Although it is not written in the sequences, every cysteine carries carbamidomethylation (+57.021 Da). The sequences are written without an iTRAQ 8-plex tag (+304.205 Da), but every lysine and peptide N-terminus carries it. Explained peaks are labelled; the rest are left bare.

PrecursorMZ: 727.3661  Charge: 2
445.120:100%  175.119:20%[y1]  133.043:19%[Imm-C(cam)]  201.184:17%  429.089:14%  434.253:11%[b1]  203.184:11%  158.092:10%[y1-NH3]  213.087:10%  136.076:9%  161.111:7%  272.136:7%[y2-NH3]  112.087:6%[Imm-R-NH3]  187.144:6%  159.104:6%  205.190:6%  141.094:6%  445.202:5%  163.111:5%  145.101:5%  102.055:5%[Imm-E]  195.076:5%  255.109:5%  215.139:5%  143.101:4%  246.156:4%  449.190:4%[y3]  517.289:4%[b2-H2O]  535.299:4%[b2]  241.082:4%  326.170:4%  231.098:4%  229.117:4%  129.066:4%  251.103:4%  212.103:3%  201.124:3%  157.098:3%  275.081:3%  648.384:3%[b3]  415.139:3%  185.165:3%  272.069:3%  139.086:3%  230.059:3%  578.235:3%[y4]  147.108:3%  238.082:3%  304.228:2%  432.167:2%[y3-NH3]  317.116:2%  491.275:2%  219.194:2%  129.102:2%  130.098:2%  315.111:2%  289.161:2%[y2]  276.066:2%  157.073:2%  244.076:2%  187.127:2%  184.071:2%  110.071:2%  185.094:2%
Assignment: ETLVEECNR
Match probability: 99%
Alternative assignments: none in contention
Error: -0.6 ppm
Matched intensity: 24%
Protein match: Hepatocyte nuclear factor 1-alpha (Hnf1a, P15257)
Residues: 230-238
Precursor neutral mass: 1452.718 Da

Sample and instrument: The sample was obtained from Rattus rattus. Recorded for this sample: material: INS-1E insulinoma cells; strain: INS-1E. Digestion was done with trypsin. The mass spectrometer used was LTQ Orbitrap Velos, with HCD as the fragmentation method.